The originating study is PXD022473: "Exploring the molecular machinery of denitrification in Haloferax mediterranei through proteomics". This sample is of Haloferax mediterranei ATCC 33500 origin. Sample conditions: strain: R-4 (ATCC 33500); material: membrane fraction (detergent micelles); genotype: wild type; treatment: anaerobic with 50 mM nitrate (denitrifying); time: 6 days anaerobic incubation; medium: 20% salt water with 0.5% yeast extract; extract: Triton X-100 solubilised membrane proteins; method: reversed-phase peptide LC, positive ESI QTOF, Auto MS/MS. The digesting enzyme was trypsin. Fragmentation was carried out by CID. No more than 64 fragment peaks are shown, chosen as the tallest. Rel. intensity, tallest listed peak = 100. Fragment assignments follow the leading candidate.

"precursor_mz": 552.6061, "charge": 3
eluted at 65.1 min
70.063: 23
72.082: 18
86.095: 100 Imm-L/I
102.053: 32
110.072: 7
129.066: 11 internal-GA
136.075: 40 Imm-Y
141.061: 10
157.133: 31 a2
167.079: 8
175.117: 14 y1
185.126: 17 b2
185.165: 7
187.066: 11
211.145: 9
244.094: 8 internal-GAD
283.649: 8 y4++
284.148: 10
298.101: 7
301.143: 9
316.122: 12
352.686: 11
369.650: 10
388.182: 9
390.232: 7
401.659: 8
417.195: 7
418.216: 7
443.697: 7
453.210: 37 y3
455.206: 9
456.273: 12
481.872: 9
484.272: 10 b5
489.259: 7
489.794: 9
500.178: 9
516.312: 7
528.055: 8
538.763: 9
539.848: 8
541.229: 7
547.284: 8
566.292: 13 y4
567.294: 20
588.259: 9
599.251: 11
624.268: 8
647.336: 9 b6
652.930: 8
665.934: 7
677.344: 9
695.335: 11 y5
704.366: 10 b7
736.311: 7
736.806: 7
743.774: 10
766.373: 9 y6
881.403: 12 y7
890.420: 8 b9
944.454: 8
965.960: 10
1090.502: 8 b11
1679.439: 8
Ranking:
#1 LAADLYGADAELYDR, 99%
Modifications: none | Elemental formula: C73H110N18O26 | Theoretical neutral mass: 1654.7839 Da | Precursor error: +7.6 ppm | Intensity explained: 44% | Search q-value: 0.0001 | Measured neutral mass: 1654.796 Da